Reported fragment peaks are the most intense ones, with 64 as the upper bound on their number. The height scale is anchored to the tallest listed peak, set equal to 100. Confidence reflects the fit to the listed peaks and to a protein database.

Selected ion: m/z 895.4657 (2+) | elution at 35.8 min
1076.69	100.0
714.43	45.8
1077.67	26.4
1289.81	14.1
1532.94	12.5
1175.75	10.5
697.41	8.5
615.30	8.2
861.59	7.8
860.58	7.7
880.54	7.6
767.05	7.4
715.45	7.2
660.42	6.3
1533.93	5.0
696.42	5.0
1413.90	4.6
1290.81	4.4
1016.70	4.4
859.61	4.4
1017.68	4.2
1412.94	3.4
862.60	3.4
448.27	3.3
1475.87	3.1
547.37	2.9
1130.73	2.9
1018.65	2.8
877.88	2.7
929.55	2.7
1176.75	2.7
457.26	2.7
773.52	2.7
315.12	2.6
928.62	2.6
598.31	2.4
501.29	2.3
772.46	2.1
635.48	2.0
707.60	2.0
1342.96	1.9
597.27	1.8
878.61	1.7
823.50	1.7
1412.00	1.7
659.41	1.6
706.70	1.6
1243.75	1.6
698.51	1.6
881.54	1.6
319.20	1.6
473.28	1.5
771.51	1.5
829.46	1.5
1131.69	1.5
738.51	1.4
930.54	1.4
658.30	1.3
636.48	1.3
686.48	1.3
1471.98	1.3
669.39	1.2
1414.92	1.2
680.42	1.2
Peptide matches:
  [Carbamidomethyl]-TVGWNVPVGYLVESGR	65%
  none of these	35%
Precursor neutral mass: 1788.917 Da
Labelled peaks: 315.12 -> b(3), 448.27 -> y(4), 501.29 -> b(4), 547.37 -> y(5), 598.31 -> b(5)-NH3, 615.30 -> b(5), 660.42 -> y(6), 696.42 -> b(6)-H2O, 697.41 -> b(6)-NH3, 698.51 -> b(6)-NH3 M+1, 714.43 -> b(6), 715.45 -> b(6) M+1, 767.05 -> y(14)^2+, 823.50 -> y(7), 880.54 -> y(8), 881.54 -> y(8) M+1, 1076.69 -> y(10), 1077.67 -> y(10) M+1, 1130.73 -> b(10), 1131.69 -> b(10) M+1, 1175.75 -> y(11), 1176.75 -> y(11) M+1, 1243.75 -> b(11), 1289.81 -> y(12), 1290.81 -> y(12) M+1, 1475.87 -> y(13), 1532.94 -> y(14), 1533.93 -> y(14) M+1

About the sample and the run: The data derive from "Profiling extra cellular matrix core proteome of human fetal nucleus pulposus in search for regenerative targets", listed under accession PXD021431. The sample was sourced from Homo sapiens. Experimental condition: material: nucleus pulposus tissue; extract: total protein (RIPA and 2% SDS), SDS-PAGE pre-fractionated. The proteins had been digested by trypsin. Spectra were recorded on LTQ Orbitrap Velos using CID fragmentation. Fragment masses are of low resolution, good to about 0.5 m/z.